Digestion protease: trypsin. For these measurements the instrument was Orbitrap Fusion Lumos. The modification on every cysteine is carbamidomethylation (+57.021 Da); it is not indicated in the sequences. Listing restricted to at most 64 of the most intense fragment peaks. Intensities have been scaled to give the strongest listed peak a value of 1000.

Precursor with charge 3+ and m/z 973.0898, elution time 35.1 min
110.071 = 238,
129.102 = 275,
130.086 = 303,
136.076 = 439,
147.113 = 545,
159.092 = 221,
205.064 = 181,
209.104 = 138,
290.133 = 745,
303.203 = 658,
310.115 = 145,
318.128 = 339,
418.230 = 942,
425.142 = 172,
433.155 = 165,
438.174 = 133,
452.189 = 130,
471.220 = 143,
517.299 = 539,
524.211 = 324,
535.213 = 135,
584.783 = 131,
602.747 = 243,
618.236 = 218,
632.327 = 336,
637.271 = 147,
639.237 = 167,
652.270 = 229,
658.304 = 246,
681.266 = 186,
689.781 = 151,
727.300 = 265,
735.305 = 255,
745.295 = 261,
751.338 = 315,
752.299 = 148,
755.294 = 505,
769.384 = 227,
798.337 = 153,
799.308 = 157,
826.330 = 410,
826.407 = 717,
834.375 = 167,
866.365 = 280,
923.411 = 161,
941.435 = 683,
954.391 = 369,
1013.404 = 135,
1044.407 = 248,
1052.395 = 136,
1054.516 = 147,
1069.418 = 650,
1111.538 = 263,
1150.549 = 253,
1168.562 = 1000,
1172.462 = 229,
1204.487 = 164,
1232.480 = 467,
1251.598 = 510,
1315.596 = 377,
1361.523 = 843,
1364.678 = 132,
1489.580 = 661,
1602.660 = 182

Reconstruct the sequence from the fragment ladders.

Precursor m/z 973.0898 at 3+ works out to 2916.248 Da neutral mass.

y ions: C-terminus first, starting mass water plus a proton (19.018):
y1 147.113: +128.095 = K
y(n) 303.203: +156.090 = a gap that fits R, or G + V (order open)
y(n) 418.230: +115.027 = maybe D
y(n) 517.299: +99.069 = V
y(n) 632.327: +115.028 = D
y(n) 769.384: +137.057 = H
y(n) 826.407: +57.023 = G
y(n) 941.435: +115.028 = D
y(n) 1054.516: +113.081 = L/I
y(n) 1111.538: +57.022 = G
y(n) 1168.562: +57.024 = G
y(n) 1315.596: +147.034 = M(+15.99)
Step from the final y ion to the whole peptide (MH+): 1601.66 = a gap of unknown composition

For the b series, read from the N-terminus and start from a proton (1.007):
b2 318.128: +317.121 = a gap that fits M + W (order open)
b3 433.155: +115.027 = D
b5 618.236: +185.081 = a gap that fits A + N, or G + Q (order open)
b6 755.294: +137.058 = H
b7 826.330: +71.036 = A
b8 954.391: +128.061 = Q
b9 1069.418: +115.027 = D
b10 1232.480: +163.062 = Y
b11 1361.523: +129.043 = E
b12 1489.580: +128.057 = Q
b13 1602.660: +113.080 = L/I

What the steps support is {317.121}D{185.081}HAQDYEQLM(ox)GGLDGHDV{115.027}{156.090}K; they leave the rest open. L = Leu or Ile.

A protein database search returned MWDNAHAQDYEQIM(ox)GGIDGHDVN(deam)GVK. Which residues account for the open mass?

MW accounts for the 317.121 gap (calc. 317.120).
NA accounts for the 185.081 gap (calc. 185.080).
N(deam) accounts for the 115.027 gap (calc. 115.027).
GV accounts for the 156.090 gap (calc. 156.090).
Total: 2916.244 Da calculated, 2916.248 Da from the precursor.

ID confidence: 99%
Explained peaks:
  147.113 y1
  303.203 y3
  418.230 y4
  517.299 y5
  632.327 y6
  769.384 y7
  826.407 y8
  941.435 y9
  471.220 y9^2
  1054.516 y10
  1111.538 y11
  1168.562 y12
  584.783 y12^2
  1315.596 y13
  658.304 y13^2
  318.128 b2
  433.155 b3
  618.236 b5
  755.294 b6
  826.330 b7
  954.391 b8
  1069.418 b9
  535.213 b9^2
  1232.480 b10
  1361.523 b11
  681.266 b11^2
  1489.580 b12
  745.295 b12^2
  1602.660 b13
  129.102 y1-H2O
  130.086 y1-NH3
  1150.549 y12-H2O
  1251.598 y13-CH4SO
  1364.678 y14-CH4SO
  1052.395 b9-NH3
  290.133 a2
  727.300 a6
  798.337 a7
  1204.487 a10
  205.064 int(M(ox)G)
  209.104 int(AH)
  310.115 int(DGH)
  425.142 int(DGHD)
  438.174 int(DNAH)
  452.189 int(HAQD)
  110.071 H immonium
  136.076 Y immonium
  159.092 W immonium